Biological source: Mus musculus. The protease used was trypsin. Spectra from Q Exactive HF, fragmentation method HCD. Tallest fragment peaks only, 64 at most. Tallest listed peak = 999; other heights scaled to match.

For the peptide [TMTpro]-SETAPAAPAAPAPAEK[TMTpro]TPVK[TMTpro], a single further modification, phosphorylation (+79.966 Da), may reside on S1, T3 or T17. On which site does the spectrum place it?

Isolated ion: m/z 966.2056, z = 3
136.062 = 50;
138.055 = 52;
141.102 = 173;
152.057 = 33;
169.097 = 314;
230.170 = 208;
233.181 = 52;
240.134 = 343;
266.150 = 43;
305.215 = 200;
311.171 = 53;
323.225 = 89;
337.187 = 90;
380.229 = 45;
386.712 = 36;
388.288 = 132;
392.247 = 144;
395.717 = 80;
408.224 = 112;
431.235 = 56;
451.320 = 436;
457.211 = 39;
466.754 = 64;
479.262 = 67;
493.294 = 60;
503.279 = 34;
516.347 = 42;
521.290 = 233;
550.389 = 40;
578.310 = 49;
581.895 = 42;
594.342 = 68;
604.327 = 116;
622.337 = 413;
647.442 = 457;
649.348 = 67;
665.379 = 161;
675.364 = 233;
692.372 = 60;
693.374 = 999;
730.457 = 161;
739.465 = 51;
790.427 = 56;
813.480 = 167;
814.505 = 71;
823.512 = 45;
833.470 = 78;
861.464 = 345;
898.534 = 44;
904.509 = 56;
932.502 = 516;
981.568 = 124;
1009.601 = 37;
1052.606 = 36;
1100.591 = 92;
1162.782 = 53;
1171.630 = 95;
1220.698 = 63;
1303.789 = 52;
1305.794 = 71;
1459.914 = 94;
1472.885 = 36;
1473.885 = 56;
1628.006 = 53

Take b3 at 622.337, b4 at 693.374 and b7 at 932.502: this evidence fits T17 and not T3. It is T17, and not S1, that fits b3 at 622.337, b4 at 693.374 and b7 at 932.502. It sits on T17: [TMTpro]-SETAPAAPAAPAPAEK[TMTpro]T[Phospho]PVK[TMTpro].

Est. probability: 0.99
Labelled peaks: 451.32 y1 | 550.39 y2 | 647.44 y3 | 392.25 b1 | 521.29 b2 | 622.34 b3 | 693.37 b4 | 790.43 b5 | 861.46 b6 | 932.50 b7 | 1100.59 b9 | 1171.63 b10 | 1162.78 y5-H3PO4 | 581.90 y5-H3PO4 2+ | 1459.91 y8-H3PO4 | 730.46 y8-H3PO4 2+ | 1628.01 y10-H3PO4 | 814.51 y10-H3PO4 2+ | 503.28 b2-H2O | 604.33 b3-H2O | 675.36 b4-H2O | 493.29 a2 | 594.34 a3 | 665.38 a4 | 833.47 a6 | 904.51 a7 | 141.10 AP-CO internal | 169.10 AP internal | 240.13 APA internal | 266.15 PAP internal | 311.17 APAA internal | 337.19 PAAP internal | 408.22 PAAPA internal | 479.26 PAAPAA internal | 898.53 PAPAEK[TMTpro] internal | 305.22 cleaved tag